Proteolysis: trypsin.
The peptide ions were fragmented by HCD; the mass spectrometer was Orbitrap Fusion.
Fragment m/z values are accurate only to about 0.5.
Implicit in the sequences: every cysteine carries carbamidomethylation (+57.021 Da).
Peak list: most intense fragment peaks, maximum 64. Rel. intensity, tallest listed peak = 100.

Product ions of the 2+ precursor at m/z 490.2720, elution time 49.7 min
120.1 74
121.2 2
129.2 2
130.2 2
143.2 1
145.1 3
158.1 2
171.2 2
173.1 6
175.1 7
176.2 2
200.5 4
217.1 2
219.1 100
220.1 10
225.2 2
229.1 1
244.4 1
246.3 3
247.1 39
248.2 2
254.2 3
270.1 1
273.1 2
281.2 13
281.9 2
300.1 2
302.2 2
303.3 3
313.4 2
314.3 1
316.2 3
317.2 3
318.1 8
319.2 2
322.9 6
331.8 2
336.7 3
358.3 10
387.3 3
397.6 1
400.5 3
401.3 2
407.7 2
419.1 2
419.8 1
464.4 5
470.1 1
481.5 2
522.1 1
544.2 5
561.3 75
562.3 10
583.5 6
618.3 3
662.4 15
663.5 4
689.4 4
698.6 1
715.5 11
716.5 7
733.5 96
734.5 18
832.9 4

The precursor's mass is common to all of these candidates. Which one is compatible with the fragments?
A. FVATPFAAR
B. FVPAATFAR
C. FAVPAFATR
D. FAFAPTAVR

A - FVATPFAAR.

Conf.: 99%
Matched peaks: 175.1 (y1); 246.3 (y2); 464.4 (y4); 561.3 (y5); 281.2 (y5++); 662.4 (y6); 331.8 (y6++); 733.5 (y7); 247.1 (b2); 318.1 (b3); 158.1 (y1-NH3); 715.5 (y7-H2O); 358.3 (y7-H2O++); 219.1 (a2); 562.3 (y5 isotope)